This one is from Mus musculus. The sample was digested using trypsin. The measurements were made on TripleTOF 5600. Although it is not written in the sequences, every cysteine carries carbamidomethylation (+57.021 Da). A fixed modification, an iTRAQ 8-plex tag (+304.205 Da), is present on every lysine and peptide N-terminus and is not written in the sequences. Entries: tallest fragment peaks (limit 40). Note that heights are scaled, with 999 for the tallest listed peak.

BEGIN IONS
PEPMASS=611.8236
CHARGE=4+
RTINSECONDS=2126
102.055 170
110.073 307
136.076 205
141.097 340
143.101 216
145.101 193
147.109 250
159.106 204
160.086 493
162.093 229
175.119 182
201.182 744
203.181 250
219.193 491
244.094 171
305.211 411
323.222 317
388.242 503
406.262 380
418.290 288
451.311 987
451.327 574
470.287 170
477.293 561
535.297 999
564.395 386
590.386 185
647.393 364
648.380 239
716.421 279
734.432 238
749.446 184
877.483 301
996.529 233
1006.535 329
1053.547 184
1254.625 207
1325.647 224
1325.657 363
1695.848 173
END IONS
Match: TEITGAEIAEEMEKER
Confidence: almost certain, 99%
PTMs: only the fixed ones; Elemental formula: C89[13C]14H174N26[15N]2O37S; Calculated mass: 2443.2726 Da; Bond coverage: 10 of 15; Source protein: Arf-GAP with SH3 domain, ANK repeat and PH domain-containing protein 1 (Asap1, Q9QWY8); Protein positions: 196-211; Species: Mus musculus; Measured neutral mass: 2443.265 Da; Stretches of unproven order: G5-A6, M12-E15
Annotation: imm. E at 102.055 | y1 at 175.119 | intact tag at 305.211 | b1 at 406.262 | b2 at 535.297 | b3 at 648.380 | b4 at 749.446 | b6 at 877.483 | y5 at 996.529 | b7 at 1006.535 | y7 at 1254.625 | y8 at 1325.657 | y12 at 1695.848